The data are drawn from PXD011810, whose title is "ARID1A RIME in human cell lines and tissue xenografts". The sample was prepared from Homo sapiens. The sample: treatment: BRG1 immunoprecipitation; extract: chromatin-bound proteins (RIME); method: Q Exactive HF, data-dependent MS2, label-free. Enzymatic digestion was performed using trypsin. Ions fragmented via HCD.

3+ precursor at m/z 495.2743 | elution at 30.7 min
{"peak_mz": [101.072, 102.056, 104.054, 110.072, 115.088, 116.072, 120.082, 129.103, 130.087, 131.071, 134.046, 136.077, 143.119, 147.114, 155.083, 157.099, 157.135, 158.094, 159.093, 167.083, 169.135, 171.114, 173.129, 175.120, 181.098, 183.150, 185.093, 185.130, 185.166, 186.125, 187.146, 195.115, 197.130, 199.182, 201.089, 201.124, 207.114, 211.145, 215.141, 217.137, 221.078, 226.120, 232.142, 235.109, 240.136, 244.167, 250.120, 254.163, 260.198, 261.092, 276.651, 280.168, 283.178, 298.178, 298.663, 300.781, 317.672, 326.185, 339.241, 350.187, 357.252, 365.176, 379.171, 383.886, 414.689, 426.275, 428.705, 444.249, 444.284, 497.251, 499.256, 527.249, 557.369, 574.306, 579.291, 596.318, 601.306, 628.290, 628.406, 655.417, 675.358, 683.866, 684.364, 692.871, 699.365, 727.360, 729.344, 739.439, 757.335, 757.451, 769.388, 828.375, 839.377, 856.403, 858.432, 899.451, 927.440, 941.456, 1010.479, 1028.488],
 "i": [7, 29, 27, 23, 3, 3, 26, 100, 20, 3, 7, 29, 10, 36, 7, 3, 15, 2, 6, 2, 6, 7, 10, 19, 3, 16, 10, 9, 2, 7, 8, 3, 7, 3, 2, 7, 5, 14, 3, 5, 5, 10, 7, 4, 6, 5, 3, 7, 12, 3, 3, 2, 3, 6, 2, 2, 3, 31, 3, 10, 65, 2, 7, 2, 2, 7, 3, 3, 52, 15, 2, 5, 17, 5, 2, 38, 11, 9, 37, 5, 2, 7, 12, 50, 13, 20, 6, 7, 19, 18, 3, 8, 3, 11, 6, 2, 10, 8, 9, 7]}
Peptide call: VPRENMEAISPLK, secure
Chemical formula: C64H110N18O20S
Theoretical neutral mass: 1482.7864 Da
Error: +9.8 ppm
Bond coverage: 10 of 12
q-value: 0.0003
Protein: Actin-like protein 6A (ACTL6A, O96019)
Position in protein: 77-89
Organism: Homo sapiens
Precursor neutral mass: 1482.801 Da
Order not shown by the fragments: R3-N5
Interpreted peaks:
147.114: y1
260.198: y2
357.252: y3
444.284: y4
557.369: y5
628.406: y6
757.451: y7
692.871: y12++
197.130: b2
596.318: b5
298.663: b5++
727.360: b6
856.403: b7
428.705: b7++
927.440: b8
129.103: y1-H2O
130.087: y1-NH3
339.241: y3-H2O
426.275: y4-H2O
739.439: y7-H2O
683.866: y12-H2O++
684.364: y12-NH3++
579.291: b5-NH3
839.377: b7-NH3
169.135: a2
699.365: a6
899.451: a8
157.099: int SP-CO
157.135: int AI-CO
167.083: int SP-H2O
173.129: int IS-CO
183.150: int PL-CO
185.093: int SP
185.130: int AI
201.089: int EA
201.124: int IS
211.145: int PL
254.163: int PR
261.092: int ME
280.168: int ISP-H2O
298.178: int ISP
497.251: int PREN
628.290: int PRENM
757.335: int PRENME
102.056: immonium E
104.054: immonium M